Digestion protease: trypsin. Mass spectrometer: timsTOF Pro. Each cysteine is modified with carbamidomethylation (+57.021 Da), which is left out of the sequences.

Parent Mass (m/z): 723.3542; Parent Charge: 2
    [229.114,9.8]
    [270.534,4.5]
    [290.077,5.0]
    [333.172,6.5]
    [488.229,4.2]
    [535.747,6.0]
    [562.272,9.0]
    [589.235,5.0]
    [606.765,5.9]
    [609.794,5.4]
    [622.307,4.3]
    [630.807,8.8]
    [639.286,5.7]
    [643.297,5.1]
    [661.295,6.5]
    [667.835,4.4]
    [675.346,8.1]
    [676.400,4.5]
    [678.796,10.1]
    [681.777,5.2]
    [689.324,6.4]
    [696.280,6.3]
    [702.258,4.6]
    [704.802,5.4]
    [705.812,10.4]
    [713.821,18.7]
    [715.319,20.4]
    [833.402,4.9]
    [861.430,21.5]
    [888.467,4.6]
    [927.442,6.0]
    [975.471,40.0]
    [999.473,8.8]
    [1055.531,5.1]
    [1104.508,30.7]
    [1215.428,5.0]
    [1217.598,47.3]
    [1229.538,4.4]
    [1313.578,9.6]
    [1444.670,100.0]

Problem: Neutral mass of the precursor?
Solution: 1444.694 Da = 2 × (m/z − 1.00728).

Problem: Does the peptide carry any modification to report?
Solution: No, there is none to report.

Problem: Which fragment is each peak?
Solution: 229.114 (b2) | 333.172 (y3) | 488.229 (y9++) | 562.272 (y5) | 861.430 (y8) | 975.471 (y9) | 1104.508 (y10) | 1217.598 (y11)

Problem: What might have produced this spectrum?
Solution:
1. DILENGEIQTGEK (confidence 99%)